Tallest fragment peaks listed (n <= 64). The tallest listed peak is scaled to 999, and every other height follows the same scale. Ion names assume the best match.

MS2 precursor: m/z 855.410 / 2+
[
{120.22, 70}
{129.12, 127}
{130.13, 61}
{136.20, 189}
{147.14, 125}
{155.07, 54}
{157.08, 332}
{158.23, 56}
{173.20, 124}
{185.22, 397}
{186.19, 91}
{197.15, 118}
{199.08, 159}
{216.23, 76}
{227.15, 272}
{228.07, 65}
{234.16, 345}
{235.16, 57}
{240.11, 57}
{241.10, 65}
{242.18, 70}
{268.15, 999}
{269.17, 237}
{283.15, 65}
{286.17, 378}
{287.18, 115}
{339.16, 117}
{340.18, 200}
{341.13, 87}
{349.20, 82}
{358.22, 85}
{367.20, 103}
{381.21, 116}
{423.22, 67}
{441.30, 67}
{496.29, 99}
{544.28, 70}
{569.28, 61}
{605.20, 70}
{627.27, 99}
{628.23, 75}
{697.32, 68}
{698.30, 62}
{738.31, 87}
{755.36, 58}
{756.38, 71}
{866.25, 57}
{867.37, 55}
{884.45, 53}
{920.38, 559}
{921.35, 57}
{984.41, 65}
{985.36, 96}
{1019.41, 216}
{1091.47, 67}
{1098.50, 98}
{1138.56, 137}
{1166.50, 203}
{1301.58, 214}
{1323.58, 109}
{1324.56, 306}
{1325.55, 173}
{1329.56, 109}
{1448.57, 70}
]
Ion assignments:
imm F	120.22
y1-H2O	129.12
imm Y	136.20
y1	147.14
b2-NH3	197.15
y2-H2O	216.23
y2	234.16
y3	381.21
y4	544.28
b5	605.20
b8	920.38
b8 isotope	921.35
b9	1019.41
a10	1138.56
b10	1166.50
a11	1301.58
b11	1329.56
a12	1448.57
Proposed peptide: GRDFELSDVFYFSK
Match confidence: near certain
Modified residues: none
Formula: C80H112N18O24
Bonds covered: 7 of 13
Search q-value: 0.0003
Protein match: Glycerol-3-phosphate acyltransferase 3 (GPAT3, Q53EU6)
Position in protein: 88-101
Neutral mass: 1708.805 Da
Stretches of unproven order: G1-E5, L6-D8

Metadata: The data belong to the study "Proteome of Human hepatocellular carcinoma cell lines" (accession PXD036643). Sample source (organism): Homo sapiens. Experimental condition: run type: fraction series; strain: HCCLM3; material: cultured cells; health: hepatocellular carcinoma; medium: DMEM with 10% fetal bovine serum; extract: whole-cell lysate tryptic peptides, high-pH reversed-phase fractionated; fraction: 6. enzyme=trypsin. Setup: Q Exactive HF, HCD. Fragments were measured at unit resolution, so match them within 0.5 m/z.